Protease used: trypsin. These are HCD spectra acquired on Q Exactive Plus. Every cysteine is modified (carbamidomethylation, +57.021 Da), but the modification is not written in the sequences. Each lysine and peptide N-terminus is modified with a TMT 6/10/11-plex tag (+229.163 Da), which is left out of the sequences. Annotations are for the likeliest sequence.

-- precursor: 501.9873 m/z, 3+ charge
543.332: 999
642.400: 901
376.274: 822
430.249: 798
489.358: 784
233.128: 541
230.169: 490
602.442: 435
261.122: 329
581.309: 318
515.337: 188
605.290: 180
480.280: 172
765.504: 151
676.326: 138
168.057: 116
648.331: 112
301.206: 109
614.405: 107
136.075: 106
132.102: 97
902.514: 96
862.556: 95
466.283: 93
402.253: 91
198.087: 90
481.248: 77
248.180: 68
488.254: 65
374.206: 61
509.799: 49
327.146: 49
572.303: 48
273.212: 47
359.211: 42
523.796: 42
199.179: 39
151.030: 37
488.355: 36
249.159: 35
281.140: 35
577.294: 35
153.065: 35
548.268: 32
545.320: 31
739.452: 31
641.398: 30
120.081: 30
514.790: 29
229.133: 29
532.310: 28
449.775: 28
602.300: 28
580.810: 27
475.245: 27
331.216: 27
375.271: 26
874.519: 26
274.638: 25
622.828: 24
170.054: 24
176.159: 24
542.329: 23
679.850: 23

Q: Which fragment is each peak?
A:
  136.075 immonium Y
  230.169 whole tag
  233.128 int PY-CO
  261.122 int PY
  273.212 a1
  301.206 b1
  374.206 int PYL
  376.274 y1
  402.253 a2
  430.249 b2
  489.358 y2
  515.337 a3
  543.332 b3
  602.442 y3
  614.405 a4
  642.400 b4
  739.452 b5
  765.504 y4
  862.556 y5
  874.519 a6
  902.514 b6

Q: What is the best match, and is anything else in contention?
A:
1. AELVPYLLK [near certain]

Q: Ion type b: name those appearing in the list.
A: b1, b2, b3, b4, b5 and b6.

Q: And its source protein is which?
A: DnaJ heat shock protein family (Hsp40) member C13 (Dnajc13, D4AFX7), residues 2136 to 2144.

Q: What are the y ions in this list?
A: y1, y2, y3, y4 and y5.

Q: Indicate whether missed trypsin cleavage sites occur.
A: Missed cleavages: none.